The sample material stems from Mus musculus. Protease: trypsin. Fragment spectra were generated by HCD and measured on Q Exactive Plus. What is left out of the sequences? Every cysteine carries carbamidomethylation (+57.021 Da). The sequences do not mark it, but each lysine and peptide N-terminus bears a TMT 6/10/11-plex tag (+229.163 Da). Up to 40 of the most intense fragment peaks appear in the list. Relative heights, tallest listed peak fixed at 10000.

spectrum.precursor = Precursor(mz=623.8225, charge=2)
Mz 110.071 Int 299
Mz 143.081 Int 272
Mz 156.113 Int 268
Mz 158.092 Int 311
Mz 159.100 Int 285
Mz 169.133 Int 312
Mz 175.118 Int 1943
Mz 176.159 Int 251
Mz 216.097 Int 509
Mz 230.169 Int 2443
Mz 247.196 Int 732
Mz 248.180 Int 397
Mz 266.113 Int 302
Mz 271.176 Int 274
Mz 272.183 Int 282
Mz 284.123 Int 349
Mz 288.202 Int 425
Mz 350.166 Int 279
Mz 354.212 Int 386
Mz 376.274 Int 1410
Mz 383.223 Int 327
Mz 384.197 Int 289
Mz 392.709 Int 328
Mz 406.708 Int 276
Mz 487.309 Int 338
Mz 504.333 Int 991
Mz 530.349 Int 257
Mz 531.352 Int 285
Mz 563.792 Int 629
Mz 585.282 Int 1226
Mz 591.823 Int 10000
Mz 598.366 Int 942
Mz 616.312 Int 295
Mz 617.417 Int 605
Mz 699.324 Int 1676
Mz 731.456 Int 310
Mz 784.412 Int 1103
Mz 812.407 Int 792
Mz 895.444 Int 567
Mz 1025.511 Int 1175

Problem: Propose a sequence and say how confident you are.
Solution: H(+15.99)SDNIM(+15.99)IR
Reliability: probable

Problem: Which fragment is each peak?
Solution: 110.071 = H immonium | 158.092 = y(1)-NH3 | 175.118 = y(1) | 230.169 = cleaved tag | 271.176 = y(2)-NH3 | 288.202 = y(2) | 350.166 = b(4)^2 | 383.223 = b(1) | 406.708 = b(5)^2 | 585.282 = b(3) | 591.823 = precursor-CH4SO^2 | 598.366 = y(5)-CH4SO | 699.324 = b(4) | 784.412 = a(5) | 812.407 = b(5) | 895.444 = b(6)-CH4SO